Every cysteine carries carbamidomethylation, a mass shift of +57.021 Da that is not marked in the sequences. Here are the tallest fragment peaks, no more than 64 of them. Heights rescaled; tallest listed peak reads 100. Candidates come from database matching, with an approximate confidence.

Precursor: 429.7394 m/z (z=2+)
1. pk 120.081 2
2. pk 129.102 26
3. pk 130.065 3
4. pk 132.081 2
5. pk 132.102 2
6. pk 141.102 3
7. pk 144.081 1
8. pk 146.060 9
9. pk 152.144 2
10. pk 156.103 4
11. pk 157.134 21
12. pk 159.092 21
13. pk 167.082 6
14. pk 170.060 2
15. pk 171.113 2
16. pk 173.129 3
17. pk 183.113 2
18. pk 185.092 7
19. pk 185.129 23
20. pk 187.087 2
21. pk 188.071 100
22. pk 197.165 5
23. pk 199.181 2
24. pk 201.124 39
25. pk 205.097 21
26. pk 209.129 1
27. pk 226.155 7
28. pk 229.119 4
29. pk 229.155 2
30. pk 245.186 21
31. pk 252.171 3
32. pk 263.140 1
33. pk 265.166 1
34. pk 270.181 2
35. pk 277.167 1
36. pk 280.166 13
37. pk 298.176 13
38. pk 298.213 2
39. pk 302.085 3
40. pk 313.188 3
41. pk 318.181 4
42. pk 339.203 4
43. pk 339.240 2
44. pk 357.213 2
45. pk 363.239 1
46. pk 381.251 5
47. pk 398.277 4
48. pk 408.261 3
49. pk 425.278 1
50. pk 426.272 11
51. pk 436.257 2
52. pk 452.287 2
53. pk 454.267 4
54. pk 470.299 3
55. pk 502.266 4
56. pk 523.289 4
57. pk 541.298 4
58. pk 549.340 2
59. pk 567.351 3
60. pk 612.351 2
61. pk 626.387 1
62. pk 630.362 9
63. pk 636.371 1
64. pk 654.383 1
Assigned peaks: 205.097 is y1 +W; 318.181 is y2 +L; 502.266 is y4 +PS; 630.362 is y5 +K; 229.119 is b2 +DI; 357.213 is b3 +K; 454.267 is b4 +P; 541.298 is b5 +S; 654.383 is b6 +L; 187.087 is y1-H2O; 612.351 is y5-H2O; 339.203 is b3-H2O; 436.257 is b4-H2O; 523.289 is b5-H2O; 636.371 is b6-H2O; 201.124 is a2; 426.272 is a4; 626.387 is a6; 280.166 is int(PSL-H2O); 298.176 is int(PSL); 313.188 is int(KPS); 339.240 is int(IKP); 159.092 is immonium W
Peptide candidates:
  DIKPSLW	99%
PTMs: none
Precursor error: -0.5 ppm
Intensity explained: 37%
Precursor neutral mass: 857.464 Da
Termini: one end was not made by the enzyme

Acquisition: The biological material was derived from Caenorhabditis elegans. The sample: strain: syp-4::ha(ie29); gfp::cosa-1(meIs8); genotype: HA-tagged SYP-4, GFP-tagged COSA-1; material: meiotic nuclei from germline; time: young adult (48 hours after L1); medium: peptone-enriched nematode growth medium with E. coli OP50; treatment: bait: anti-HA antibody (SYP-4::HA); extract: anti-HA immunoprecipitation, in-gel digestion. Proteins were digested with chymotrypsin.